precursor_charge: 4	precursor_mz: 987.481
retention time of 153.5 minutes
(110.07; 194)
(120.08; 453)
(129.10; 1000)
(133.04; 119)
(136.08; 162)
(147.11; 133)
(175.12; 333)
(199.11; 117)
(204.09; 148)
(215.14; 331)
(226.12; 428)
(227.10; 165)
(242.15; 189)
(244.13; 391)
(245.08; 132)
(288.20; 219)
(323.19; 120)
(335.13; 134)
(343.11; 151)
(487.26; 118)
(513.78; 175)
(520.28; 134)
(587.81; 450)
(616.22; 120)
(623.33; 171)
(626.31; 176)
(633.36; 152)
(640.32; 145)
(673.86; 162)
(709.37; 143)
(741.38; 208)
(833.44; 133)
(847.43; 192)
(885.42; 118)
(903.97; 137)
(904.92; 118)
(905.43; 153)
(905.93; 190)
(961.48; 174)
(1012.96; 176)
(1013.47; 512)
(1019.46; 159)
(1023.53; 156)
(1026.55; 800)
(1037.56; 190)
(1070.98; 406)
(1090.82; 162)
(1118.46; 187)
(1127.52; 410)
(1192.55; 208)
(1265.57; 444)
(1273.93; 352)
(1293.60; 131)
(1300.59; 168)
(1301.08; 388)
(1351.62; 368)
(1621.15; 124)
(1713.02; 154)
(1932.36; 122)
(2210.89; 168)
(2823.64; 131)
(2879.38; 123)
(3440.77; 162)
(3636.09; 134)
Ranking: {"KDLYLASVFHATAFELDTDGNPFDQ(+0.98)DIYGREELR": "likely, 80%", "KDLYLASVFHATAFELDTDGN(+0.98)PFDQDIYGREELR": "unlikely, 10%"}
Positional isomers that this scan does not fully resolve.
Fragment ions for the first candidate: immonium H = 110.07, immonium F = 120.08, immonium Y = 136.08, y1 = 175.12, b2-H2O = 226.12, b2-NH3 = 227.10, b2 = 244.13, int(DQ(+0.98)) = 245.08, y2 = 288.20, b4 = 520.28, b10^2 = 587.81, b11^2 = 623.33, b5 = 633.36, y10^2 = 640.32, b12^2 = 673.86, b13^2 = 709.37, b15^2 = 847.43, b16^2 = 903.97, y15^2 = 905.43, y15^2 M+1 = 905.93, b17^2 = 961.48, y17^2 = 1013.47, b9 = 1037.56, y18^2 = 1070.98, y19^2 = 1127.52, y21^2 = 1265.57, y22^2 = 1301.08, y23^2 = 1351.62

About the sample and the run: In terms of species, the sample is from Homo sapiens. Recorded for this sample: method: strong cation exchange fractionation; extract: strong cation exchange peptide fraction; fraction: SCX fraction 2. Peptides were produced with trypsin as the protease. Fragmentation mode: HCD.